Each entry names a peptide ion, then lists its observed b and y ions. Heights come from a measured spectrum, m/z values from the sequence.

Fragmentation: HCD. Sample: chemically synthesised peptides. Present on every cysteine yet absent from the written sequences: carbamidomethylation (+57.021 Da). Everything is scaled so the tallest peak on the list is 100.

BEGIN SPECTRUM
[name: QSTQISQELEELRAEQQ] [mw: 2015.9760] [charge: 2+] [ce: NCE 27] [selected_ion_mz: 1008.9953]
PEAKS
147.076 / 15 = y1, 216.098 / 9 = b2, 275.135 / 17 = y2
317.146 / 15 = b3, 445.204 / 24 = b4, 475.215 / 6 = y4
558.288 / 20 = b5, 631.316 / 36 = y5, 744.400 / 20 = y6
773.379 / 3 = b7, 873.442 / 27 = y7, 901.450 / 5 = y15 2+
902.421 / 7 = b8, 935.961 / 14 = b16 2+, 1002.485 / 31 = y8
1115.569 / 32 = y9, 1244.612 / 31 = y10, 1372.670 / 21 = y11
1459.702 / 100 = y12, 1542.776 / 7 = b13, 1572.786 / 23 = y13
1613.813 / 4 = b14, 1700.845 / 5 = y14, 1742.856 / 7 = b15
END SPECTRUM

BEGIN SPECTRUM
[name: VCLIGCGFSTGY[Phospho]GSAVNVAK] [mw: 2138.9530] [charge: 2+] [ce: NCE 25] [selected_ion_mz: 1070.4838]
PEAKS
218.150 / 20 = y2, 260.106 / 35 = b2, 317.218 / 5 = y3
373.190 / 100 = b3, 431.261 / 27 = y4, 486.274 / 23 = b4
530.330 / 6 = y5, 703.327 / 16 = b6, 745.420 / 19 = y8
827.850 / 15 = y16 2+, 884.392 / 32 = y17 2+, 907.416 / 17 = b8
940.934 / 23 = y18 2+, 988.450 / 8 = y9, 1020.950 / 20 = y19 2+
1045.471 / 29 = y10, 1146.519 / 34 = y11, 1233.551 / 52 = y12
1437.641 / 35 = y14, 1597.672 / 7 = y15, 1654.693 / 51 = y16
END SPECTRUM

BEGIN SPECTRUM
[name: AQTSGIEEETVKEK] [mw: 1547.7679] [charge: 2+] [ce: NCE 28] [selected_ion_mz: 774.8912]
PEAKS
147.113 / 11 = y1, 200.103 / 100 = b2, 276.155 / 18 = y2
301.151 / 29 = b3, 404.250 / 32 = y3, 445.204 / 5 = b5
503.319 / 8 = y4, 558.288 / 5 = b6, 581.304 / 8 = y10 2+
604.366 / 16 = y5, 624.820 / 18 = y11 2+, 675.343 / 55 = y12 2+
733.409 / 13 = y6, 739.373 / 8 = y13 2+, 862.452 / 21 = y7
991.494 / 50 = y8, 1104.578 / 13 = y9, 1161.600 / 34 = y10
1248.632 / 42 = y11, 1349.679 / 66 = y12
END SPECTRUM

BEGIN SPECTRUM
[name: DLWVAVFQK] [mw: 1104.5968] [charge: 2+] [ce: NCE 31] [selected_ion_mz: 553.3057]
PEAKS
147.113 / 9 = y1, 229.118 / 20 = b2, 275.171 / 16 = y2
415.198 / 28 = b3, 422.240 / 42 = y3, 439.250 / 5 = y7 2+
514.266 / 6 = b4, 521.308 / 26 = y4, 585.303 / 5 = b5
592.345 / 100 = y5, 684.372 / 1 = b6, 691.414 / 93 = y6
877.493 / 53 = y7
END SPECTRUM

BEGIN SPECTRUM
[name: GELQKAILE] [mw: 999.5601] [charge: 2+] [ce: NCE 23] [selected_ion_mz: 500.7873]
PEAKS
148.060 / 57 = y1, 187.071 / 27 = b2, 261.145 / 64 = y2
300.155 / 29 = b3, 370.719 / 5 = b7 2+, 407.755 / 39 = y7 2+
427.261 / 8 = b8 2+, 428.214 / 5 = b4, 556.309 / 5 = b5
573.361 / 20 = y5, 627.346 / 16 = b6, 701.419 / 51 = y6
740.430 / 100 = b7, 814.503 / 35 = y7, 853.514 / 57 = b8
END SPECTRUM

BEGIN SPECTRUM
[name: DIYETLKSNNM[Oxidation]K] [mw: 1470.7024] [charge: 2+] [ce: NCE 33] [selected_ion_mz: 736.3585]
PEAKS
147.113 / 17 = y1, 229.118 / 100 = b2, 294.148 / 15 = y2
369.184 / 5 = y6 2+, 392.182 / 46 = b3, 408.191 / 9 = y3
425.726 / 3 = y7 2+, 476.250 / 17 = y8 2+, 521.224 / 22 = b4
522.234 / 15 = y4, 540.771 / 15 = y9 2+, 609.266 / 60 = y5
622.303 / 62 = y10 2+, 678.845 / 6 = y11 2+, 735.356 / 3 = b6
737.361 / 45 = y6, 850.445 / 25 = y7, 950.483 / 6 = b8
951.493 / 42 = y8, 1064.526 / 5 = b9, 1080.535 / 25 = y9
1178.569 / 5 = b10, 1243.599 / 18 = y10
END SPECTRUM

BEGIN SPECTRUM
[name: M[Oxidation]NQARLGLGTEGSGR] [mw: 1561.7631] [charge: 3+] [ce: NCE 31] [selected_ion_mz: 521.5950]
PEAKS
175.119 / 6 = y1, 232.140 / 4 = y2, 253.122 / 3 = y5 2+
262.086 / 17 = b2, 303.646 / 9 = y6 2+, 309.145 / 6 = b5 2+
319.172 / 8 = y3, 332.156 / 3 = y7 2+, 365.687 / 3 = b6 2+
376.194 / 74 = y4, 390.144 / 9 = b3, 394.198 / 21 = b7 2+
450.740 / 6 = b8 2+, 461.181 / 1 = b4, 479.250 / 14 = b9 2+
505.237 / 58 = y5, 529.774 / 3 = b10 2+, 551.802 / 22 = y11 2+
587.320 / 100 = y12 2+, 594.296 / 3 = b11 2+, 606.284 / 27 = y6
651.350 / 88 = y13 2+, 663.306 / 77 = y7, 708.371 / 62 = y14 2+
730.366 / 4 = b6, 776.390 / 9 = y8, 787.388 / 26 = b7
833.411 / 10 = y9, 900.472 / 8 = b8, 946.495 / 5 = y10
957.493 / 8 = b9
END SPECTRUM

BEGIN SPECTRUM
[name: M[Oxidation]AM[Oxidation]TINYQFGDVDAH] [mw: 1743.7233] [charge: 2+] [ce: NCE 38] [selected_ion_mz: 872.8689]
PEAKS
156.077 / 100 = y1, 219.080 / 42 = b2, 227.114 / 47 = y2
342.141 / 34 = y3, 366.115 / 30 = b3, 441.209 / 18 = y4
467.163 / 10 = b4, 556.236 / 8 = y5, 613.258 / 23 = y6
760.326 / 20 = y7, 888.385 / 2 = y8, 1051.448 / 5 = y9
1165.491 / 6 = y10, 1278.575 / 2 = y11, 1379.623 / 1 = y12
END SPECTRUM

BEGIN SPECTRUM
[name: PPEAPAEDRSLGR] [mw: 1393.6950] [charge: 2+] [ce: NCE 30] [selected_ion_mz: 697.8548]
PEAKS
175.119 / 12 = y1, 195.113 / 6 = b2, 232.140 / 3 = y2
324.155 / 16 = b3, 345.224 / 3 = y3, 395.193 / 23 = b4
432.257 / 10 = y4, 492.245 / 6 = b5, 500.762 / 13 = y9 2+
536.281 / 89 = y10 2+, 563.282 / 4 = b6, 588.358 / 42 = y5
600.802 / 46 = y11 2+, 610.799 / 7 = b12 2+, 649.328 / 100 = y12 2+
692.325 / 10 = b7, 703.385 / 12 = y6, 807.352 / 34 = b8
963.453 / 3 = b9, 1000.517 / 12 = y9, 1071.554 / 7 = y10
1200.597 / 4 = y11, 1220.591 / 6 = b12, 1297.650 / 3 = y12
END SPECTRUM

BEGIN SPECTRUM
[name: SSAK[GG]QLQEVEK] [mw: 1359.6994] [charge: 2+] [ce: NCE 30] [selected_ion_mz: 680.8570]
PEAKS
147.113 / 57 = y1, 175.071 / 18 = b2, 276.155 / 97 = y2
375.224 / 56 = y3, 488.246 / 40 = b4, 504.266 / 54 = y4
558.306 / 63 = y8 2+, 593.825 / 75 = y9 2+, 616.305 / 24 = b5
632.325 / 61 = y5, 637.341 / 14 = y10 2+, 729.389 / 18 = b6
745.409 / 86 = y6, 857.448 / 25 = b7, 873.468 / 100 = y7
986.490 / 26 = b8, 1085.559 / 27 = b9, 1115.605 / 31 = y8
1186.643 / 17 = y9, 1214.601 / 13 = b10
END SPECTRUM

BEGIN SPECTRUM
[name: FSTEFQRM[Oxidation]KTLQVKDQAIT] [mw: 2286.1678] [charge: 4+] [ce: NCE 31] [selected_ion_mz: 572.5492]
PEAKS
120.066 / 100 = y1, 233.150 / 12 = y2, 235.108 / 26 = b2
508.293 / 6 = y9 2+, 559.310 / 6 = y14 3+, 608.333 / 3 = y15 3+
619.317 / 9 = b15 3+, 636.806 / 6 = b10 2+, 662.003 / 6 = b16 3+
685.030 / 9 = y17 3+, 685.682 / 24 = b17 3+, 714.040 / 32 = y18 3+
723.377 / 3 = b18 3+, 757.377 / 9 = b12 2+, 806.911 / 18 = b13 2+
870.959 / 12 = b14 2+, 928.472 / 9 = b15 2+, 1015.578 / 3 = y9
1028.020 / 6 = b17 2+
END SPECTRUM